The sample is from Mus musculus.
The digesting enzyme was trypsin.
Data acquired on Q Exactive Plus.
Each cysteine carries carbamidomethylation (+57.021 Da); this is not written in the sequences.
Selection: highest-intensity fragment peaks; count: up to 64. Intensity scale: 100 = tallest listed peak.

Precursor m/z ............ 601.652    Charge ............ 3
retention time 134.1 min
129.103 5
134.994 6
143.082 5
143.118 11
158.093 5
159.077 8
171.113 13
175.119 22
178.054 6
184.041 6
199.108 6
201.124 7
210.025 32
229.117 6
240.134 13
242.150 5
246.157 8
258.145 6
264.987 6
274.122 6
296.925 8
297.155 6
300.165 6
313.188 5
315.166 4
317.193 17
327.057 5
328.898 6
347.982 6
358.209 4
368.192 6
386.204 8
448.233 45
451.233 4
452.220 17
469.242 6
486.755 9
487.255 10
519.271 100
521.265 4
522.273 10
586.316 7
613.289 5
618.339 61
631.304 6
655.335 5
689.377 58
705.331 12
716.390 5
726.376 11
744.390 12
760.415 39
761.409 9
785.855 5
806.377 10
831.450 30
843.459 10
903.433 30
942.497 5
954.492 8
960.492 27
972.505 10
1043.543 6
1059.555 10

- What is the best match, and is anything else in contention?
  ASVGATSGLVEAAAVAMAAR
Match confidence: 99%

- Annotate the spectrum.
  y5 519.27, y6 618.34, y7 689.38, y4 448.23, y8 760.42, y9 831.45, y10 960.49, y1 175.12, y3 317.19, internal GL 171.11, b3-18 240.13, b9 744.39, internal GL-28 143.12, b9-18 726.38, b6 487.26, b11 972.51, y11 1059.56, b10 843.46, b5 386.20, y2 246.16, b2 159.08, b11-18 954.49, internal VE-28 201.12, b5-18 368.19, b12 1043.54, b8 631.30, y3-17 300.17, b6-18 469.24, internal VE 229.12, b4-18 297.16, b3 258.15, internal AMA 274.12, y1-17 158.09, b8-18 613.29, a9 716.39, internal AAV 242.15, internal AAAV 313.19, internal AA 143.08, a5 358.21, b4 315.17